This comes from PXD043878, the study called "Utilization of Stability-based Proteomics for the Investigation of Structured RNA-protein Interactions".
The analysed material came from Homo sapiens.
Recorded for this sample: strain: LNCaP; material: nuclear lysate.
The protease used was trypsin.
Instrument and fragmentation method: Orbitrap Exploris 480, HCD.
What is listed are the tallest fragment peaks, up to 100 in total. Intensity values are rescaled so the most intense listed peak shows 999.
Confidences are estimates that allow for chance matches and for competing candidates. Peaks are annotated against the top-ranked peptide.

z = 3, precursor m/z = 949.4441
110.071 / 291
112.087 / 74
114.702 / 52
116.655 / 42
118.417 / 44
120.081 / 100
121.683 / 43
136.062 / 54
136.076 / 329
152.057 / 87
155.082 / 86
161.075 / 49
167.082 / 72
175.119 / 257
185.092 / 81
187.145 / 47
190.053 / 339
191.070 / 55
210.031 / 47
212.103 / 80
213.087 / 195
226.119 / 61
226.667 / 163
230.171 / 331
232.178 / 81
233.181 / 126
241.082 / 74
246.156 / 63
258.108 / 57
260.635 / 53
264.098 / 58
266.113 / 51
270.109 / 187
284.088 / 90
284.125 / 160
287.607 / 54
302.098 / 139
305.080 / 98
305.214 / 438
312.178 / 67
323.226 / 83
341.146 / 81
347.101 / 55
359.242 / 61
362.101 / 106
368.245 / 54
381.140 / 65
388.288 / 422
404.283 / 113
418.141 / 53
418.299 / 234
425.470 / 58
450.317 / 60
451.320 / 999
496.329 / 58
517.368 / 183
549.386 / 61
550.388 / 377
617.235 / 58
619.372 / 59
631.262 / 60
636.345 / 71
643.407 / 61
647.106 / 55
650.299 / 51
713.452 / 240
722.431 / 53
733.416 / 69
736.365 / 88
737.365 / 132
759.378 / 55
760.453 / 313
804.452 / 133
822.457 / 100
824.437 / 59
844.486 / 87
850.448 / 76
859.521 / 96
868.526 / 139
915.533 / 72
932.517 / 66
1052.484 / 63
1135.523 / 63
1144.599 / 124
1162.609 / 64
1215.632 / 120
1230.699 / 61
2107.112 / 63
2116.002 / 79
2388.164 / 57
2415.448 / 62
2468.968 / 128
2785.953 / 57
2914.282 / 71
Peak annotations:
- 451.320: y1 +K(tmtpro)
- 550.388: y2 +V
- 713.452: y3 +Y
- 844.486: y4 +M
- 915.533: y5 +A
- 190.053: b1 +(ac)-M(ox)
- 305.080: b2 +D
- 362.101: b3 +G
- 1052.484: b6 +EEK(tmtpro)
- 241.082: b2-CH4SO
- 1135.523: b7-H2O
- 266.113: int. EGP-H2O
- 270.109: int. GPD
- 284.088: int. DGE-H2O
- 284.125: int. EGP
- 302.098: int. DGE
- 341.146: int. GPDA
- 347.101: int. GGCE
- 136.076: imm Y
- 305.214: cleaved tag
Match: (ac)-M(ox)DGEEK(tmtpro)TYGGCEGPDAMYVK(tmtpro)
Est. probability: 0.99
Modifications: acetylation on the N-terminus, oxidation on M1, a TMTpro tag on K6 and a TMTpro tag on K20
Formula: C109[13C]14H190N24[15N]4O42S3
Neutral mass: 2845.310 Da